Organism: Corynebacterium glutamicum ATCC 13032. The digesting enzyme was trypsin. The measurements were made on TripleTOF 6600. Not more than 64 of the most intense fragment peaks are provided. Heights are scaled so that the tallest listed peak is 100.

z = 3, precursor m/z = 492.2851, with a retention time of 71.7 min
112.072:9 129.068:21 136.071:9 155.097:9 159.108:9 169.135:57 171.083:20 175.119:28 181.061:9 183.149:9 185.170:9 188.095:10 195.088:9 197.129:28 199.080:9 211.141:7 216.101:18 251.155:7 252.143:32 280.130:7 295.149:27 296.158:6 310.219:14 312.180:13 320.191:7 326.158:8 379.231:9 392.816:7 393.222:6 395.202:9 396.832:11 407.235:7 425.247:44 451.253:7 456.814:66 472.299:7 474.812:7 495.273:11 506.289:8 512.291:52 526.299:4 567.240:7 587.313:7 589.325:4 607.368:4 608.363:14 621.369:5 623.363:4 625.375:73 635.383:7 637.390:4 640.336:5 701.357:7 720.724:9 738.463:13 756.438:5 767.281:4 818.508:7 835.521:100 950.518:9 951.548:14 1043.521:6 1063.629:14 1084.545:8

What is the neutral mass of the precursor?
(m/z − 1.00728) × 3 = 1473.833 Da.

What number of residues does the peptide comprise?
Its length is 13 residues.

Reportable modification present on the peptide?
None.

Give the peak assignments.
- y1, 175.12
- y2, 312.18
- y4, 512.29
- y5, 625.38
- y6, 738.46
- y7, 835.52
- y9, 1063.63
- b2, 216.10
- b6, 640.34
- y2-NH3, 295.15
- y4-NH3, 495.27
- y5-H2O, 607.37
- y5-NH3, 608.36
- y11-H2O++, 621.37

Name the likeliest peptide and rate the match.
TNPVLDPLLSIHR (99%)

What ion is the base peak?
mz=835.521; ion=y7; description=the last 7 residues (PLLSIHR), charge 1+

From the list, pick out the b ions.
b2 and b6.